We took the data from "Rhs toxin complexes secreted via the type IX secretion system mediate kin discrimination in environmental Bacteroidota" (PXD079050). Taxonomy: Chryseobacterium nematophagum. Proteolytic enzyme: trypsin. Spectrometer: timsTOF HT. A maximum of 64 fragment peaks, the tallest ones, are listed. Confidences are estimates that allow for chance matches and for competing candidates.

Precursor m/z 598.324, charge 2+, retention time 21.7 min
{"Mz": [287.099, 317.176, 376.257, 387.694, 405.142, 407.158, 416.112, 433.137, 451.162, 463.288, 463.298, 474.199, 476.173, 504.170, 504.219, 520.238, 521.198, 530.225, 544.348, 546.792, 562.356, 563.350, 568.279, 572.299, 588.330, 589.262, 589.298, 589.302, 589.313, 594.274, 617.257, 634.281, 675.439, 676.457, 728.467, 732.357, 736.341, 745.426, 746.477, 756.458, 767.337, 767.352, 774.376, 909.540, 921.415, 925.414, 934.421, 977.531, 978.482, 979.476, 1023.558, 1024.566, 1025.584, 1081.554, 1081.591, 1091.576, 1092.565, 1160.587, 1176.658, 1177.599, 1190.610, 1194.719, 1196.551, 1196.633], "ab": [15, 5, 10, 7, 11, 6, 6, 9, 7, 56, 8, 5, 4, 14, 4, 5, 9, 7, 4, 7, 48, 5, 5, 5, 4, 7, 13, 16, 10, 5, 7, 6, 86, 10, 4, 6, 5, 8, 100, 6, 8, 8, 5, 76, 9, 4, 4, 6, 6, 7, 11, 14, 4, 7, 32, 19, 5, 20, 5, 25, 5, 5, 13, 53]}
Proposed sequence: NGN[Deamidated]YALVSTKK
Confidence in the match: confident
Alternative assignments: none close
Mods: deamidation on N3; Theoretical neutral mass: 1194.6245 Da; Backbone bonds with an ion: 8 of 10; Source protein: Uncharacterized protein (D1632_12990, A0A3M7L968); Order taken from the database: T9-K11
Ions assigned: b3 287.099; y3 376.257; int GN[Deamidated]YA 407.158; b4-NH3 433.137; y4 463.288; b5-NH3 504.170; b5 521.198; y5-H2O 544.348; y5 562.356; precursor-H2O++ 589.313; b6-NH3 617.257; b6 634.281; y6 675.439; y7-H2O 728.467; y7 746.477; y8 909.540; y9 1024.566; y10 1081.591